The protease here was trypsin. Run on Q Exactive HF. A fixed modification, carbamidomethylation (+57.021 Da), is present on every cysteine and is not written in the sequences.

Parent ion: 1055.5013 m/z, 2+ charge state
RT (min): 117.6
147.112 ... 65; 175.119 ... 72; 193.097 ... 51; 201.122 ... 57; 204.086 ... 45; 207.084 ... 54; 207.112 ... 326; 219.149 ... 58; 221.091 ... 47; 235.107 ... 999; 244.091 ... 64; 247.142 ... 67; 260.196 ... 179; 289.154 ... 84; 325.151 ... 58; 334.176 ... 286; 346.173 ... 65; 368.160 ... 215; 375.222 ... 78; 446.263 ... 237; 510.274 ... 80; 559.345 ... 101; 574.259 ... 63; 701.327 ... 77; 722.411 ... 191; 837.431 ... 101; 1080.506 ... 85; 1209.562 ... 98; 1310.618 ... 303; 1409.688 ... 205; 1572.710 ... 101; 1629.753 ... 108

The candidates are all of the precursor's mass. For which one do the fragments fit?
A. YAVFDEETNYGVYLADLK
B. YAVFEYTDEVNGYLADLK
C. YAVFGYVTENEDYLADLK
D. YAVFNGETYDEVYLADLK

YAVFGYVTENEDYLADLK, labeled C.

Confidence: near certain
Fragment assignments:
147.112: y1
260.196: y2
375.222: y3
446.263: y4
559.345: y5
722.411: y6
837.431: y7
1080.506: y9
1209.562: y10
1310.618: y11
1409.688: y12
1629.753: y14
235.107: b2
334.176: b3
701.327: b6
207.112: a2
193.097: GY-CO internal
201.122: VT internal
219.149: VF-CO internal
221.091: GY internal
244.091: EN internal
247.142: VF internal
368.160: FGY internal